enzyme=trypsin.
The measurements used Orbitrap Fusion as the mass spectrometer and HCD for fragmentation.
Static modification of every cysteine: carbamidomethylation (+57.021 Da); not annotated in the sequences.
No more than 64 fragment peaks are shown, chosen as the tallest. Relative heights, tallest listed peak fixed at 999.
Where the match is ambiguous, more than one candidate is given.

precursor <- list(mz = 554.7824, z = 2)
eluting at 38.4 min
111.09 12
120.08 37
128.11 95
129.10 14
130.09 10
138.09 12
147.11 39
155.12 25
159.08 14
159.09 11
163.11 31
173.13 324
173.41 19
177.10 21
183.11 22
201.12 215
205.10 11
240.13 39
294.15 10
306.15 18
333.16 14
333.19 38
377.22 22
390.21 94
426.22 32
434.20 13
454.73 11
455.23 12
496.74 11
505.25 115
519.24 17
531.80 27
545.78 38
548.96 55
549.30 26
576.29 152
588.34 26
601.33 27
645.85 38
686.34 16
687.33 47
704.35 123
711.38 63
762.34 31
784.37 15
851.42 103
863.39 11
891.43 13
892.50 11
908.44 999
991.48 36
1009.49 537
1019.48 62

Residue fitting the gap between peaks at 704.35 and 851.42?
The gap comes to 147.07. The residue that fits is phenylalanine (F), residue mass 147.07.

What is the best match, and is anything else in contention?
VTGFQWGWK [99%]

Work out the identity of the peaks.
120.08 imm F
129.10 y1-H2O+
130.09 y1-NH3+
147.11 y1+
159.08 TG internal
159.09 imm W
173.13 a2+
177.10 GF-CO internal
183.11 b2-H2O+
201.12 b2+
205.10 GF internal
240.13 b3-H2O+
306.15 TGF internal
333.16 GFQ internal
333.19 y2+
390.21 y3+
426.22 y6++
434.20 TGFQ internal
454.73 y7++
455.23 y7++ 13C
505.25 y8++
519.24 GFQW internal
545.78 prec-H2O++
576.29 y4+
687.33 y5-NH3+
704.35 y5+
851.42 y6+
908.44 y7+
991.48 y8-H2O+
1009.49 y8+

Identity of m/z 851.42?
m/z 851.42 represents y6+, namely the last 6 residues (FQWGWK), charge 1+.